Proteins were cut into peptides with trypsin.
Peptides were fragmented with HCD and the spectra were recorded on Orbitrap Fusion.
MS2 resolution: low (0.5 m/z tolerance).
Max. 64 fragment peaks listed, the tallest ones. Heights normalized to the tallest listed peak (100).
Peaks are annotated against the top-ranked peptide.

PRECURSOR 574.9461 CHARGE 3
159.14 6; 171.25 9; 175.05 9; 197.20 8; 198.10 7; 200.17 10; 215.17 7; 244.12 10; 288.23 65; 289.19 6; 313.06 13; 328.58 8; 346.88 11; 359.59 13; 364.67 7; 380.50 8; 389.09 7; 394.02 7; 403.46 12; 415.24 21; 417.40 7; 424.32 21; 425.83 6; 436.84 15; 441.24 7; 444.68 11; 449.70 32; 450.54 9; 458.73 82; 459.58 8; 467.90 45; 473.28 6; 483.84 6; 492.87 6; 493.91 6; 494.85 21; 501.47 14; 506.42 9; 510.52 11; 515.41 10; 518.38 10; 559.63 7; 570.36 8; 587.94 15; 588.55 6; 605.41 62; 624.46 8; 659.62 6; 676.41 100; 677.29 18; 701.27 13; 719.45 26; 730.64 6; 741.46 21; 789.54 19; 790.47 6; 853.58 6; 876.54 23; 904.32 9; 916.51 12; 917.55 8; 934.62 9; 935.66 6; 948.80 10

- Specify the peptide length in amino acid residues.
  Its length is 15 residues.

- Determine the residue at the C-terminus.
  Arginine [R].

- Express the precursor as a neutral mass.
  Applying (m/z − 1.00728) × 3 yields 1721.816 Da.

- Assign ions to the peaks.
  y2 288.23, y3 403.46, y4 518.38, y5 605.41, y6 676.41, y7 789.54, y8 876.54, b6 719.45, b7++ 424.32, b8 934.62, b8++ 467.90, b5-H2O 570.36, b7-H2O++ 415.24, b8-H2O 916.51, b8-H2O++ 458.73, b9-H2O++ 515.41, a2 215.17, y6 iso1 677.29, y7 iso1 790.47, b8-H2O iso1 917.55, b8 iso1 935.66

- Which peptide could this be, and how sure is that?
  ELHHAMQSLASDDLR, confident, 99%

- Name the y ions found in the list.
  y2, y3, y4, y5, y6, y7 and y8.